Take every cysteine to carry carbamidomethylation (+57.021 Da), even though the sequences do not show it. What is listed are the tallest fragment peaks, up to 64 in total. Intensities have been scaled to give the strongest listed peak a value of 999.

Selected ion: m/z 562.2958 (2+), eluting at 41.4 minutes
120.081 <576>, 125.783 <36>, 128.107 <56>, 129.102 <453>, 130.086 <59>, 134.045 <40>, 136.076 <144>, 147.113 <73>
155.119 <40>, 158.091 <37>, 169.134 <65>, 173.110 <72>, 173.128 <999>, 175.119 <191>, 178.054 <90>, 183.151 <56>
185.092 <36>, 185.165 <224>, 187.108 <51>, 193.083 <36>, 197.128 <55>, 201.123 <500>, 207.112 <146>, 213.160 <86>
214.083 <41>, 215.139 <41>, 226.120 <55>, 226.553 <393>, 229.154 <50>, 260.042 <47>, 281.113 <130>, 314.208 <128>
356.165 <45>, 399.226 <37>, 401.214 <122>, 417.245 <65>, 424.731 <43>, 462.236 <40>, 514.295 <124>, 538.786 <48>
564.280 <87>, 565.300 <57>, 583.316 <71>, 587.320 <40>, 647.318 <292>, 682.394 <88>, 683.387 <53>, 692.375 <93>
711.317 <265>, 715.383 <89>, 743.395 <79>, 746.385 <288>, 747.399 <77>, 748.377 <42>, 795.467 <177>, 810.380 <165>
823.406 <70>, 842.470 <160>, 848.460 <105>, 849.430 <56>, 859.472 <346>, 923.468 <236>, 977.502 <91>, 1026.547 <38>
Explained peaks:
158.091,y1-NH3
173.128,a2
175.119,y1
201.123,b2
314.208,b3
356.165,y5 2+
462.236,y7 2+
564.280,y4
647.318,y5-CH4SO
711.317,y5
746.385,y6-CH4SO
810.380,y6
859.472,y7-CH4SO
923.468,y7
Top hit: TVLVM[Oxidation]EM[Oxidation]IR - 98%
Modifications: oxidation on M5 and oxidation on M7
Elemental formula: C47H86N12O15S2
Mass error: -0.6 ppm
Matched intensity: 42%
Protein: ATP synthase subunit beta (atpD, H9UB85)
Protein positions: 162-170
Precursor neutral mass: 1122.577 Da
Stretches of unproven order: T1-V2, E6-I8

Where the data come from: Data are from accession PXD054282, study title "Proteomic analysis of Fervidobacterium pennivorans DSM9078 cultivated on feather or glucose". The sample is from Fervidobacterium pennivorans DSM 9078. Sample conditions: strain: DSM 9078; genome: CP003260. Protease used: trypsin. MS/MS acquired on Orbitrap Exploris 480.